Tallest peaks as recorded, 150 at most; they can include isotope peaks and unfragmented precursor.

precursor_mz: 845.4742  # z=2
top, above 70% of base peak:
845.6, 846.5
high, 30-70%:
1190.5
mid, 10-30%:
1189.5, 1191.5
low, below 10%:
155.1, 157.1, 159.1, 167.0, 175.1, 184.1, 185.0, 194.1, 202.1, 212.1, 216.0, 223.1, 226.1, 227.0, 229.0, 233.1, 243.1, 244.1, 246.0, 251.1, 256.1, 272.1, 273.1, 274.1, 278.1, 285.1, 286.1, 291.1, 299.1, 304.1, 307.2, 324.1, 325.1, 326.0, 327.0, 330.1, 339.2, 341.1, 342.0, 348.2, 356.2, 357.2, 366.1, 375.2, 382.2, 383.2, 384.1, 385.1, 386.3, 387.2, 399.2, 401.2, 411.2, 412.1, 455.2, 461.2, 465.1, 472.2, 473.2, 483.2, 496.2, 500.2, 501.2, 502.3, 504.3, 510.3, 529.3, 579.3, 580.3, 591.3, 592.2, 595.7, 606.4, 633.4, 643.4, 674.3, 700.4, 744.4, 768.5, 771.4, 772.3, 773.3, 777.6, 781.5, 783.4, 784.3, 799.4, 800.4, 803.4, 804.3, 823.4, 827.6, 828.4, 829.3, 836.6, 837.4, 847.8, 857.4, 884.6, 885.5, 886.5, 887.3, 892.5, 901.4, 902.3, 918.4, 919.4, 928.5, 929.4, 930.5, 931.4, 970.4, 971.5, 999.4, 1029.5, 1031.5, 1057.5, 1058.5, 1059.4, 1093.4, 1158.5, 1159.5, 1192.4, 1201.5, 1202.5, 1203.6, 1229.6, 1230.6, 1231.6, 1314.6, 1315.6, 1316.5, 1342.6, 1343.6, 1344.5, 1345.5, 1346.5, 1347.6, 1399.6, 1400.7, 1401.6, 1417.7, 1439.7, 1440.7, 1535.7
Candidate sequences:
1) R[Label:13C(6)15N(4)]TDIFGVEETAIGK[Label:13C(6)15N(2)]K[Label:13C(6)15N(2)], 99%
Molecular formula: C55[13C]18H122N12[15N]8O24
Calculated mass: 1688.9308 Da
Precursor error: +1.8 ppm
Observed mass: 1688.934 Da
Residues the ladder does not order: R1-D3
Peaks accounted for:
m/z 155.1: y(1)
m/z 251.1: b(2)-NH3
m/z 273.1: y(2)-H2O
m/z 291.1: y(2)
m/z 348.2: y(3)
m/z 366.1: b(3)-NH3
m/z 383.2: b(3)
m/z 461.2: y(4)
m/z 496.2: b(4)
m/z 633.4: y(6)
m/z 643.4: b(5)
m/z 700.4: b(6)
m/z 744.4: y(7)-H2O
m/z 771.4: a(7)
m/z 781.5: b(7)-H2O
m/z 799.4: b(7)
m/z 800.4: b(7) M+1
m/z 836.6: p-H2O^2
m/z 928.5: b(8)
m/z 1057.5: b(9)
m/z 1058.5: b(9) M+1
m/z 1158.5: b(10)
m/z 1159.5: b(10) M+1
m/z 1229.6: b(11)
m/z 1230.6: b(11) M+1
m/z 1342.6: b(12)
m/z 1343.6: b(12) M+1
m/z 1399.6: b(13)
m/z 1400.7: b(13) M+1
m/z 1535.7: b(14)

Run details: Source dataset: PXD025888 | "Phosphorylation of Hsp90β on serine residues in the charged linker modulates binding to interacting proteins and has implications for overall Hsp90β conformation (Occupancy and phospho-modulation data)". Source organism: Homo sapiens. Spectrometer: Orbitrap Fusion. The fragment scans are low resolution (about ±0.5 m/z).